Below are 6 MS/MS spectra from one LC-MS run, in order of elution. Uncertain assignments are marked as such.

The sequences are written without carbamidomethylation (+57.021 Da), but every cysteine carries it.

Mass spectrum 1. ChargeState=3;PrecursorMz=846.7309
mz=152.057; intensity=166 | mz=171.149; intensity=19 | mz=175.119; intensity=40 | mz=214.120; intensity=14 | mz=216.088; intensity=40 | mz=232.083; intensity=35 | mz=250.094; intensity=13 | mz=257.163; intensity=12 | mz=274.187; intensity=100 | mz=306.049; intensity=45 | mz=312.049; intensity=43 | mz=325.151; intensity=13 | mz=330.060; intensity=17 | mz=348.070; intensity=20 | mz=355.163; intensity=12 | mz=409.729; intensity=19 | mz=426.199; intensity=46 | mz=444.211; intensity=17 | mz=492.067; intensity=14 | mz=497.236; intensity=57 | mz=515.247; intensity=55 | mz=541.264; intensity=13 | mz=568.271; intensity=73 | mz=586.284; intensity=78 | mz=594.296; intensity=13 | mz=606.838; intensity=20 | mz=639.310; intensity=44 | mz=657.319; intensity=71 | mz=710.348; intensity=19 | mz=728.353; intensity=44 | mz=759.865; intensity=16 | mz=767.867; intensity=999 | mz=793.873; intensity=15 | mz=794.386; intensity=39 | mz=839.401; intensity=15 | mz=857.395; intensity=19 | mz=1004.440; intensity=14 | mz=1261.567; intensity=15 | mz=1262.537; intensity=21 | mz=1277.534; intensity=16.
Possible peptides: unassigned
Neutral mass: 2537.171 Da

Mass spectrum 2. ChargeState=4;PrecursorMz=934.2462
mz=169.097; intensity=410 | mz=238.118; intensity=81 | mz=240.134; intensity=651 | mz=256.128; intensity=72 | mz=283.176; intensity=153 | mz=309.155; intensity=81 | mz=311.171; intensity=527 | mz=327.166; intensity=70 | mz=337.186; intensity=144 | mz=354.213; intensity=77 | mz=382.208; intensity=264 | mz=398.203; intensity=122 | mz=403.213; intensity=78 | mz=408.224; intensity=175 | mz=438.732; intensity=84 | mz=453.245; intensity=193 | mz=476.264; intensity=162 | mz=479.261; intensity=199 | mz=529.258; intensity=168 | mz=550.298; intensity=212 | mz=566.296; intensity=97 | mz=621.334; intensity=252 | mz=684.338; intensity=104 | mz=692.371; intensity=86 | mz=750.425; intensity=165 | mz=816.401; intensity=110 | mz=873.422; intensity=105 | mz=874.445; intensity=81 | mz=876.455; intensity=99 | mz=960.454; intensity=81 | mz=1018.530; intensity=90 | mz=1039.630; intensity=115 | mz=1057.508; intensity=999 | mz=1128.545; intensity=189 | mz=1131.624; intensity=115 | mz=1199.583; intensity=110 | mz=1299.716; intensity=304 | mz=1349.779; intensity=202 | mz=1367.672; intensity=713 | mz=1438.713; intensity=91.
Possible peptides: no peptide assigned
Neutral mass: 3732.956 Da

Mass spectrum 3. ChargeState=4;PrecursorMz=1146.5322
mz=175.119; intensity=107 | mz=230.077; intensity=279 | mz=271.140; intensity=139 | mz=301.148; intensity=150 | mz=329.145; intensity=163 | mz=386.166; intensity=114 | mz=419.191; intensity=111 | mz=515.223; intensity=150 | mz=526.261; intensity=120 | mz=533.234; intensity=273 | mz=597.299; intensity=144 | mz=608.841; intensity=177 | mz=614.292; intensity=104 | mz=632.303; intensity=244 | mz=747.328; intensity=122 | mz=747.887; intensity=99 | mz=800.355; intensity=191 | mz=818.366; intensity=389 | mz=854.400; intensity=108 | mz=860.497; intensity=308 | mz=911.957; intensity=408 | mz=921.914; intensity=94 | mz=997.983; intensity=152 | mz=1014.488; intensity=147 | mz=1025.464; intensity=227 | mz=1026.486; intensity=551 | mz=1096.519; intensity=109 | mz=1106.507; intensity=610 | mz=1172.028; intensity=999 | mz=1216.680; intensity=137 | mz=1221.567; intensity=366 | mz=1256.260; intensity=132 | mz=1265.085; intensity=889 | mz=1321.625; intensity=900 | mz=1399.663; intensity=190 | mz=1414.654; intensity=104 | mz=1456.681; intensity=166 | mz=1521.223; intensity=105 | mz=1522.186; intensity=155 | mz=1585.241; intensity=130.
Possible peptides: no peptide assigned
Neutral mass: 4582.100 Da

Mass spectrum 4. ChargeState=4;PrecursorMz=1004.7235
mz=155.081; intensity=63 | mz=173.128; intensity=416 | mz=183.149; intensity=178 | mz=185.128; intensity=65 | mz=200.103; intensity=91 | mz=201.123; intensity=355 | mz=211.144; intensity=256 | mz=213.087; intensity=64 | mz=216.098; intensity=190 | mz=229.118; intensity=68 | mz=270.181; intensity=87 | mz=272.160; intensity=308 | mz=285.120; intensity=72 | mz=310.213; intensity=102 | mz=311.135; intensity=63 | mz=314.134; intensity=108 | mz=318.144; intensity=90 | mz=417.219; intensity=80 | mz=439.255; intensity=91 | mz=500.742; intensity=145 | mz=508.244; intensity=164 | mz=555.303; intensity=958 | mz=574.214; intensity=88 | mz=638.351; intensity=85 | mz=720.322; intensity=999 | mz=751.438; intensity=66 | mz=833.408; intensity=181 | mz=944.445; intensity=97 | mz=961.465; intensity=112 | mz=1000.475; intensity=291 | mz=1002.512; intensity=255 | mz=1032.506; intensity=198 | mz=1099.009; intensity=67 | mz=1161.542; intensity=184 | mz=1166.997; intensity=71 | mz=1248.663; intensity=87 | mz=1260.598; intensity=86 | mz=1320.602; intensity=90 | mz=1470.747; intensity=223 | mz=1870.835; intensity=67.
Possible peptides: not identified
Neutral mass: 4014.865 Da

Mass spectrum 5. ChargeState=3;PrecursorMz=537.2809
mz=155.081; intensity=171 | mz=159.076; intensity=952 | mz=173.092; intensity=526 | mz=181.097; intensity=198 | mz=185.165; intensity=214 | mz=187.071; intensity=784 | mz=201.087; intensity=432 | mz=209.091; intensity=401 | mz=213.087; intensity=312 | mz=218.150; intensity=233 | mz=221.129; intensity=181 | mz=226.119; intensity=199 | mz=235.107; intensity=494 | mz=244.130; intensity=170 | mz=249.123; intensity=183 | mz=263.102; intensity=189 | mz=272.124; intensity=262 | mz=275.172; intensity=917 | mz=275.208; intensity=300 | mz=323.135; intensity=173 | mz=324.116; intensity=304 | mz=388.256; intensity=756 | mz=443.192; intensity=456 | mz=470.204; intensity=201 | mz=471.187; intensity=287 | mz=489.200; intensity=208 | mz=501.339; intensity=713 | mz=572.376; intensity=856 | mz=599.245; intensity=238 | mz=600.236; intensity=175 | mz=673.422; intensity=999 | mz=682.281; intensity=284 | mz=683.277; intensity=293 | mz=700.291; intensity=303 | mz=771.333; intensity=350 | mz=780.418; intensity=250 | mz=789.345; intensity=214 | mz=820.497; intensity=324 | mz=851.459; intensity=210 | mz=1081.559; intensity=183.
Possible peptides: none found
Neutral mass: 1608.821 Da
Seems to contain ions of: QPDFETAFTALLGAK/3 at m/z 536.95, with y(2) 218.150, b(2) 226.119, y(3) 275.172, y(4) 388.256, y(5) 501.339, y(6) 572.376, y(7) 673.422, b(7) 789.345, y(8) 820.497

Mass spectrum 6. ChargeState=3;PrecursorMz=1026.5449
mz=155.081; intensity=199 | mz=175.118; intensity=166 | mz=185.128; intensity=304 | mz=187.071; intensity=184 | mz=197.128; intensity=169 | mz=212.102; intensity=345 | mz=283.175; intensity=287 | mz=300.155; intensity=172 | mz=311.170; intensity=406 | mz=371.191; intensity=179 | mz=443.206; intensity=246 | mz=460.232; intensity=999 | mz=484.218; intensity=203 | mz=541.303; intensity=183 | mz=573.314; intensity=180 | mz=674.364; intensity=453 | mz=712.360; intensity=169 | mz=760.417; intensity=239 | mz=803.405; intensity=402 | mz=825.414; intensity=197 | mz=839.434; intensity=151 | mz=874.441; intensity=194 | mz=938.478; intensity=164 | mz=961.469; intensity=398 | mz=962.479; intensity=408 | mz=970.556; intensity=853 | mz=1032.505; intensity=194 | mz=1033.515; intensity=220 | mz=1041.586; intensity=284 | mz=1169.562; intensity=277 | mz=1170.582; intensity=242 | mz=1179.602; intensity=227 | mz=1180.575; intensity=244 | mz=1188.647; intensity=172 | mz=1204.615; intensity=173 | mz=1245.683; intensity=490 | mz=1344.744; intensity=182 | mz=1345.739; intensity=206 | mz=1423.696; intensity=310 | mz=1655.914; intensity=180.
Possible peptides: not identified
Neutral mass: 3076.613 Da

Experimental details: Species in the dataset: Alteromonas macleodii and Ruegeria pomeroyi DSS-3. Experimental condition: strain: DSS-3; material: cells; medium: glucose + acetate. Digestion was done with trypsin. Which instrument? Orbitrap Fusion.